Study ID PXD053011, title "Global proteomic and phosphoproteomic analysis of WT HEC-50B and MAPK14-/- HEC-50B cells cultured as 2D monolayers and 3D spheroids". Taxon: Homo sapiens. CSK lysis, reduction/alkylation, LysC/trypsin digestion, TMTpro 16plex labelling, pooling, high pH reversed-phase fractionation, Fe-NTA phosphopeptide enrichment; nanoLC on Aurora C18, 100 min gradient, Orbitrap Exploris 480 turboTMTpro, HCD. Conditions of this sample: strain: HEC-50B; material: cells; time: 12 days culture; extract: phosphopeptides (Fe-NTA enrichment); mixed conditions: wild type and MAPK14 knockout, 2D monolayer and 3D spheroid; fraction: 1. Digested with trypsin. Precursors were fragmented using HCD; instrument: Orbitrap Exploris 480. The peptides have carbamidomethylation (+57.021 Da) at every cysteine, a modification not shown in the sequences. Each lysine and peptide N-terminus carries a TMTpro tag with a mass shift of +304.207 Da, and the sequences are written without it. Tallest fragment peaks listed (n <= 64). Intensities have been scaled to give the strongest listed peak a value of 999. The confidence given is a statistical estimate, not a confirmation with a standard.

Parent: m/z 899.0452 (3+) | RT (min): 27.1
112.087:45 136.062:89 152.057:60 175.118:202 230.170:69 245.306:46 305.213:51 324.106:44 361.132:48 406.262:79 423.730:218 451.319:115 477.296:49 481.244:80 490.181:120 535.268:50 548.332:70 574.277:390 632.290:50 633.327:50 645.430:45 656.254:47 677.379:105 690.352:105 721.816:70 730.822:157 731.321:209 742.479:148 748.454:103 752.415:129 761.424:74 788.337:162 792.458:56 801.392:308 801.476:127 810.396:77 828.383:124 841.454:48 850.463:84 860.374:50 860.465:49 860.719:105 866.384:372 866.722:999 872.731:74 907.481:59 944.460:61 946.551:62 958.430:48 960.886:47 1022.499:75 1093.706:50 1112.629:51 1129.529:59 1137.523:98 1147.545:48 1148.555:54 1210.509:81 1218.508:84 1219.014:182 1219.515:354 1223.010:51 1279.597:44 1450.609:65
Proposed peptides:
* TAAETEDDES(ph)DGEDRGGGTSGVR - 99%
Precursor error: -2.9 ppm; Intensity explained: 53%; Backbone bonds with an ion: 13 of 22; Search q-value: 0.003; Source protein: Isoform 2 of Nipped-B-like protein (NIPBL, Q6KC79-2); Residues: 2663-2685; Measured neutral mass: 2694.114 Da
Fragment matches:
112.087 45 immonium R-NH3
136.062 89 ?
152.057 60 ?
175.118 202 y1
230.170 69 ?
245.306 46 ?
305.213 51 tag ion
324.106 44 ?
361.132 48 ?
406.262 79 b1
423.730 218 y9^2
451.319 115 ?
477.296 49 b2
481.244 80 y10^2
490.181 120 ?
535.268 50 ?
548.332 70 b3
574.277 390 y12^2
632.290 50 ?
633.327 50 y7
645.430 45 ?
656.254 47 ?
677.379 105 b4
690.352 105 y8
721.816 70 ?
730.822 157 y15-H3PO4^2
731.321 209 y15-H3PO4^2 iso1
742.479 148 ?
748.454 103 ?
752.415 129 ?
761.424 74 ?
788.337 162 y16-H3PO4^2
792.458 56 ?
801.392 308 ?
801.476 127 ?
810.396 77 ?
828.383 124 ?
841.454 48 ?
850.463 84 ?
860.374 50 ?
860.465 49 ?
860.719 105 ?
866.384 372 p-H3PO4^3
866.722 999 p-H3PO4^3 iso1
872.731 74 ?
907.481 59 b6
944.460 61 y10-NH3
946.551 62 ?
958.430 48 ?
960.886 47 y19-H3PO4^2
1022.499 75 b7
1093.706 50 ?
1112.629 51 ?
1129.529 59 y12-H2O
1137.523 98 b8
1147.545 48 y12
1148.555 54 y12 iso1
1210.509 81 ?
1218.508 84 ?
1219.014 182 ?
1219.515 354 ?
1223.010 51 ?
1279.597 44 ?
1450.609 65 b11-H3PO4